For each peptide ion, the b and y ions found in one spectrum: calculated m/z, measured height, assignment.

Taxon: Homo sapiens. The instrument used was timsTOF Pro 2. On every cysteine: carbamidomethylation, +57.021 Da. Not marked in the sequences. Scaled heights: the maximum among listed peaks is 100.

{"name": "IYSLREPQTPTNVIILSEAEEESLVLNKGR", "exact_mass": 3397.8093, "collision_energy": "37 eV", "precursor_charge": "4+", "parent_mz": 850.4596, "Mz": [893.981, 364.187, 494.267, 474.278, 1088.573, 1156.129, 544.790, 886.547, 587.362, 987.526, 1000.057, 633.372, 1560.786], "rel": [100, 97, 61, 58, 35, 33, 30, 30, 17, 16, 16, 14, 14], "label": ["y16++", "b3", "b8++", "y4", "b9", "y21++", "b9++", "y8", "y5", "b8", "y18++", "b5", "y14"]}

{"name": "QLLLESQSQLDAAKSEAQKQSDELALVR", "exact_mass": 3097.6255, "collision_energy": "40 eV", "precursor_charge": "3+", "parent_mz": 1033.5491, "Mz": [597.361, 1200.106, 1144.098, 1027.542, 1264.627, 1030.553, 1140.626, 468.318, 1251.643, 851.460, 906.971, 355.234, 1413.230, 1429.249, 787.413, 1100.582, 458.309, 1142.593, 1316.165, 1372.707], "rel": [100, 96, 67, 62, 62, 58, 56, 52, 51, 49, 47, 35, 33, 32, 30, 30, 29, 29, 13, 13], "label": ["b5", "b22++", "y21++", "b9", "b23++", "y9", "b10", "b4", "y23++", "y15++", "b17++", "b3", "b26++", "y26++", "y14++", "y20++", "y4", "b21++", "y24++", "y25++"]}

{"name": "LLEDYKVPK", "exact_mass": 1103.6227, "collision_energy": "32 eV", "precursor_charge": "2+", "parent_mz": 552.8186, "Mz": [244.166, 762.403, 878.462, 471.245, 471.329, 991.546, 634.392, 861.472, 749.419, 634.308, 343.234], "rel": [100, 71, 63, 59, 56, 53, 31, 31, 27, 14, 13], "label": ["y2", "b6", "y7", "b4", "y4", "y8", "y5", "b7", "y6", "b5", "y3"]}

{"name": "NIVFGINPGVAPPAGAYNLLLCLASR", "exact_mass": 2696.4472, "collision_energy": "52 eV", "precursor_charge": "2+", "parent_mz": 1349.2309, "Mz": [1686.900, 644.377, 474.271, 606.303, 1350.720, 912.494, 333.188, 446.272, 758.420, 531.293, 1082.599, 1011.562, 1421.757, 1615.862], "rel": [100, 84, 71, 71, 71, 64, 59, 46, 23, 21, 21, 20, 20, 18], "label": ["y16", "b6", "b4", "y5", "y12", "b9", "y3", "y4", "b7", "b5", "b11", "b10", "y13", "y15"]}

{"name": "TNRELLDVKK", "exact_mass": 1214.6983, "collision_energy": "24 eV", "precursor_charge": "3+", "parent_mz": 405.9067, "Mz": [602.387, 489.303, 372.199, 275.208, 715.471, 727.410, 614.326, 501.242, 374.276], "rel": [100, 94, 73, 68, 61, 45, 32, 19, 18], "label": ["y5", "y4", "b3", "y2", "y6", "b6", "b5", "b4", "y3"]}

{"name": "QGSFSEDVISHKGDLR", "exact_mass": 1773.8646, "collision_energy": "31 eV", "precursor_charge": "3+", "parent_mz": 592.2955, "Mz": [460.251, 588.346, 288.203, 363.206, 634.833, 925.521, 1139.617, 512.799, 594.270, 812.437], "rel": [100, 96, 91, 60, 45, 44, 40, 38, 20, 20], "label": ["y4", "y5", "y2", "y6++", "y11++", "y8", "y10", "y9++", "b11++", "y7"]}

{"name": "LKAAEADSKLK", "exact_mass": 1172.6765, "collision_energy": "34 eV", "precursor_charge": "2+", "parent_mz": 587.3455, "Mz": [786.399, 475.324, 914.494, 661.388, 932.505, 790.430], "rel": [100, 57, 48, 33, 33, 18], "label": ["b8", "y4", "b9", "y6", "y9", "y7"]}

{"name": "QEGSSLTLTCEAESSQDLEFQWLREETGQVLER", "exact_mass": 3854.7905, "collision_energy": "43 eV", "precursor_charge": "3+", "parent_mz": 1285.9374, "Mz": [1325.641, 1225.601, 1520.701, 1470.177, 304.162, 1206.531, 895.963, 1182.085], "rel": [100, 98, 60, 51, 47, 45, 21, 21], "label": ["y22++", "y20++", "y25++", "y24++", "y2", "b11", "y14++", "y19++"]}

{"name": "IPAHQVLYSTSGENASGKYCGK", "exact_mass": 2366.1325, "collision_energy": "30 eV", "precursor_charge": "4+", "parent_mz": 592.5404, "Mz": [723.320, 692.349, 364.165, 646.367, 759.451, 984.457, 712.345, 419.240, 629.280, 655.323, 547.299, 1358.600, 1002.495, 527.228, 870.414], "rel": [100, 81, 80, 80, 70, 55, 48, 45, 42, 34, 19, 19, 17, 16, 16], "label": ["y14++", "b13++", "y3", "b6", "b7", "y9", "y6", "b4", "y12++", "y5", "b5", "y13", "b19++", "y4", "y8"]}